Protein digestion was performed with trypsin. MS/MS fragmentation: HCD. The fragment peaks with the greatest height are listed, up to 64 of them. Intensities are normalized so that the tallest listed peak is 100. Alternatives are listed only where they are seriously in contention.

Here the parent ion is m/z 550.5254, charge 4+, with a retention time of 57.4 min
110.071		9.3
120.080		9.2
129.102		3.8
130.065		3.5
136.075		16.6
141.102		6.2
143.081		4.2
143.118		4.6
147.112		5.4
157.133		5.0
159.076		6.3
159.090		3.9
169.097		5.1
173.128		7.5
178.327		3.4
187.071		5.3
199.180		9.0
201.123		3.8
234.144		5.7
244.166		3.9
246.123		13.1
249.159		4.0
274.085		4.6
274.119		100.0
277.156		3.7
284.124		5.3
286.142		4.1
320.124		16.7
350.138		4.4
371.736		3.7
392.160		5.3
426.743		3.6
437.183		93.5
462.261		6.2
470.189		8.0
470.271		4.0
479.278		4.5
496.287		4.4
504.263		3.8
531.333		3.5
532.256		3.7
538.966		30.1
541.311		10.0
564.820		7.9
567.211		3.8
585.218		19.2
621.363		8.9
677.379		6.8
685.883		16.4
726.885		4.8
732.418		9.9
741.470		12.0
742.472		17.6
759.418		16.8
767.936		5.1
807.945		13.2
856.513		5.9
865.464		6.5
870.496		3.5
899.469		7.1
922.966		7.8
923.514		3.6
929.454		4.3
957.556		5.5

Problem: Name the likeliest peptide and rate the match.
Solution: PADADDPFEIHHALTHVVSK - near certain, 99%

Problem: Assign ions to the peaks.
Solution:
mz,ion
110.071,imm. H
120.080,imm. F
129.102,y1-H2O
141.102,a2
147.112,y1
169.097,b2
234.144,y2
284.124,b3
470.189,b5
496.287,y9++
538.966,y14+++
564.820,y10++
567.211,b6-H2O
585.218,b6
621.363,y11++
677.379,y12-NH3++
685.883,y12++
759.418,y13++
807.945,y14++
865.464,y15++
922.966,y16++